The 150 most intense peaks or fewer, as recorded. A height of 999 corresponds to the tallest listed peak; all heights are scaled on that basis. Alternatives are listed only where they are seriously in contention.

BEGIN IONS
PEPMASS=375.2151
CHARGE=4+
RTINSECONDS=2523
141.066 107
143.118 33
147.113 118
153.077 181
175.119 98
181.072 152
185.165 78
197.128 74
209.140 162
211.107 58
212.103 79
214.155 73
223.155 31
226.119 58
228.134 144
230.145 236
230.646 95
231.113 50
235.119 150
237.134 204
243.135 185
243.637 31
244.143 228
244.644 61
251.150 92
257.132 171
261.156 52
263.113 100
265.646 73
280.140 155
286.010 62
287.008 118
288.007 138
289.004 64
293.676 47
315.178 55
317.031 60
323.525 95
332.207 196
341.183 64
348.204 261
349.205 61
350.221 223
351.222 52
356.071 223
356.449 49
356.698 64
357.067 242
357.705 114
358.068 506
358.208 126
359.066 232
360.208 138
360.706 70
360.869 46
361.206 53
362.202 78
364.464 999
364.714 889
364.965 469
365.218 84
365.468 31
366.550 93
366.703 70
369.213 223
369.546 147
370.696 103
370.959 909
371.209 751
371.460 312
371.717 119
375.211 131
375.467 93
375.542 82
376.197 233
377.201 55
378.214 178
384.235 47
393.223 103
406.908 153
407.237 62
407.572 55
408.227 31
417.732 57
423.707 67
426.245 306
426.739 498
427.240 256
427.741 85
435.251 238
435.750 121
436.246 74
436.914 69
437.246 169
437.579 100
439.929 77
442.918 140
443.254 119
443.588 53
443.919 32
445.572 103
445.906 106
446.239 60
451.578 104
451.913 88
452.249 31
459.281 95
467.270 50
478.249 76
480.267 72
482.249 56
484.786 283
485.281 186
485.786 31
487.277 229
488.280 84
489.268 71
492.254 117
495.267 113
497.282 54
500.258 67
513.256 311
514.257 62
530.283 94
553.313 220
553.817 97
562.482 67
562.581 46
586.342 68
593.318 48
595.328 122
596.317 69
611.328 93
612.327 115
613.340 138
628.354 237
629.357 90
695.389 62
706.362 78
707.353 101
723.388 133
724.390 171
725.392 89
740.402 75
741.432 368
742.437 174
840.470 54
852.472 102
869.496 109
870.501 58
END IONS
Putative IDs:
- [Carbamyl]-HVLHVQLNRPNK 0.99
Molecular formula: C65H108N24O17
Error: -0.8 ppm
Explained intensity: 35%
Bond coverage: 10 of 11
From protein: Delta(3,5)-Delta(2,4)-dienoyl-CoA isomerase, mitochondrial (ECH1, Q13011)
Measured neutral mass: 1496.831 Da
What each peak is: 370.959: parent-NH3++++ | 371.209: parent-NH3++++ iso1 | 426.739: b7-H2O++ | 741.432: y6+ | 371.460: parent-NH3++++ iso2 | 484.786: y8++ | 427.240: b7-H2O++ iso1 | 435.251: y7++ | 628.354: y5+ | 350.221: int(VLH) | 369.213: y9+++ | 553.313: y9++ | 153.077: a1+ | 742.437: y6+ iso1 | 280.140: b2+ | 406.908: y10+++ | 181.072: b1+ | 369.546: y9+++ iso1 | 358.208: y3+ | 435.750: y7++ iso1 | 147.113: y1+ | 869.496: y7+ | 370.696: b6-NH3++ | 393.223: b3+ | 852.472: b7-H2O+ | 553.817: y9++ iso1 | 323.525: y8+++ | 530.283: b4+ | 611.328: y5-NH3+ | 629.357: y5+ iso1 | 427.741: b7-H2O++ iso2 | 439.929: y11+++ | 265.646: b4++ | 341.183: y3-NH3+ | 870.501: y7+ iso1 | 482.249: int(NRPN) | 315.178: b5++ | 497.282: y4-NH3+ | 351.222: int(VLH) iso1 | 261.156: y2+ | 384.235: int(LNR)

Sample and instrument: The analysed material came from Homo sapiens. Recorded for this sample: strain: NB4; material: cells; medium: RPMI-1640; method: label-free nanoLC-MS/MS, Q Exactive, Top10 HCD. The protease used was trypsin. The experiment used HCD for fragmentation.